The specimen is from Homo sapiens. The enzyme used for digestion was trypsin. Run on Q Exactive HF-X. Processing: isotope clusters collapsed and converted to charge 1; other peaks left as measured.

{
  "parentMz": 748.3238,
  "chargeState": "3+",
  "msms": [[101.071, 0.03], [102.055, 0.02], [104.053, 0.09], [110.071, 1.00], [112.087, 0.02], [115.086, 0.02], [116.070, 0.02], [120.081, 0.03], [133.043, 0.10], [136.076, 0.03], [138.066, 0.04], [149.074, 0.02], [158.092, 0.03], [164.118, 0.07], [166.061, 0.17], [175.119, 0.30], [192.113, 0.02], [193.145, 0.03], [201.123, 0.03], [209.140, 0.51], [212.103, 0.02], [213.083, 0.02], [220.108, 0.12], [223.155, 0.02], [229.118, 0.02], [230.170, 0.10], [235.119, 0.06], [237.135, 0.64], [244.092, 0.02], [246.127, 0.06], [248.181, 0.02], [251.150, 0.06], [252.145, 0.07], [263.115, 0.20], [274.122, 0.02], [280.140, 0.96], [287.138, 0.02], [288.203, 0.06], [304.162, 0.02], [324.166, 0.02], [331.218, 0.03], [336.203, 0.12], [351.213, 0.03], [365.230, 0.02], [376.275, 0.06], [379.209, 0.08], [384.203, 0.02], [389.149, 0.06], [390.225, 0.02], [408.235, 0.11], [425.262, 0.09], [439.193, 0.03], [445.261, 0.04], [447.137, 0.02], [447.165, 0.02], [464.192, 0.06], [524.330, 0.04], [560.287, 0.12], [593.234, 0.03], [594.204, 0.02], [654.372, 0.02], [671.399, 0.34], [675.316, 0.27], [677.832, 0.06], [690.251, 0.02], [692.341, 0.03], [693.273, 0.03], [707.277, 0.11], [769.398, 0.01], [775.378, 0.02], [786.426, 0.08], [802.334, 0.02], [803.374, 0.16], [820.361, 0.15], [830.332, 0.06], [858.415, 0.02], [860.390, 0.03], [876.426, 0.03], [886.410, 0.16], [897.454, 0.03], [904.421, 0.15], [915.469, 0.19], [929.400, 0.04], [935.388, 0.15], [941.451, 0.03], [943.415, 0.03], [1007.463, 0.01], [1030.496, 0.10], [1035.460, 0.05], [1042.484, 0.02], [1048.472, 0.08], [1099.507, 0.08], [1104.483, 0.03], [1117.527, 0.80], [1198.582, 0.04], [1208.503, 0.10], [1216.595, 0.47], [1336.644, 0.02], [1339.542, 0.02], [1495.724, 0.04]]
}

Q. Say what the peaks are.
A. 175.119: y1 +R, 304.162: y2 +E, 464.192: y3 +C(cam), 593.234: y4 +E, 707.277: y5 +N, 820.361: y6 +I, 935.388: y7 +D, 1048.472: y8 +L, 1208.503: y9 +C(cam), 1339.542: y10 +M, 331.218: b1 +(tmt)-T, 445.261: b2 +N, 560.287: b3 +D, 675.316: b4 +D, 803.374: b5 +Q, 904.421: b6 +T, 1035.460: b7 +M, 158.092: y1-NH3, 287.138: y2-NH3, 447.165: y3-NH3, 690.251: y5-NH3, 886.410: b6-H2O, 775.378: a5, 876.426: a6, 1007.463: a7, 389.149: internal C(cam)LD, 101.071: imm(Q), 102.055: imm(E), 104.053: imm(M), 112.087: imm(R-NH3), 133.043: imm(C(cam)), 230.170: intact tag

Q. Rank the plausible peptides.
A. (tmt)-TNDDQTMC(cam)LDINEC(cam)ER
P(correct): 0.99
Not ruled out: nothing close

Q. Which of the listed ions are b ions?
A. b1, b2, b3, b4, b5, b6 and b7.

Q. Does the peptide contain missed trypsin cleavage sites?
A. Count: 0.

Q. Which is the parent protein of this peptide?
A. Fibrillin-1 (FBN1, P35555), residues 1882 to 1897.

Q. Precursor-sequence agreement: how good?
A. The calculated m/z is 748.3241, so the error is -0.3 ppm.